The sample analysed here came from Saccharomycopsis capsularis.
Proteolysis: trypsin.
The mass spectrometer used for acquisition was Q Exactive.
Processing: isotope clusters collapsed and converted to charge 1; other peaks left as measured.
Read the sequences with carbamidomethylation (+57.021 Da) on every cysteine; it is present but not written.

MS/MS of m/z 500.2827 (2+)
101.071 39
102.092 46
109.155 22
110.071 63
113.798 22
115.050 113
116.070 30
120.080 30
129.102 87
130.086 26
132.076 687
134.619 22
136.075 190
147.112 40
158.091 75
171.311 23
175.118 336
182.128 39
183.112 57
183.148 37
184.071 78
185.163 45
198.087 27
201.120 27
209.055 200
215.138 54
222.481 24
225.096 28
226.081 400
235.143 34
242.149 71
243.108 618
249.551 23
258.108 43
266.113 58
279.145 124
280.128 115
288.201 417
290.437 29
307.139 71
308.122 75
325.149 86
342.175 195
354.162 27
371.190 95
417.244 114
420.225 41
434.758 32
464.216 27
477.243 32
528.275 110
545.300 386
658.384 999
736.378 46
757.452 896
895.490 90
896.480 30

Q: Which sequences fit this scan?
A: NQVLQELR (99%)

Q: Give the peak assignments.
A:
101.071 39 immonium Q
102.092 46 none
109.155 22 none
110.071 63 none
113.798 22 none
115.050 113 none
116.070 30 none
120.080 30 none
129.102 87 none
130.086 26 none
132.076 687 none
134.619 22 none
136.075 190 none
147.112 40 none
158.091 75 y1-17
171.311 23 none
175.118 336 y1
182.128 39 none
183.112 57 none
183.148 37 none
184.071 78 none
185.163 45 none
198.087 27 none
201.120 27 none
209.055 200 none
215.138 54 none
222.481 24 none
225.096 28 b2-18
226.081 400 b2-17
235.143 34 none
242.149 71 internal LQ
243.108 618 b2
249.551 23 none
258.108 43 internal QE
266.113 58 none
279.145 124 none
280.128 115 none
288.201 417 y2
290.437 29 none
307.139 71 none
308.122 75 none
325.149 86 b3-17
342.175 195 b3
354.162 27 none
371.190 95 internal LQE
417.244 114 y3
420.225 41 none
434.758 32 none
464.216 27 none
477.243 32 none
528.275 110 y4-17
545.300 386 y4
658.384 999 y5
736.378 46 none
757.452 896 y6
895.490 90 none
896.480 30 none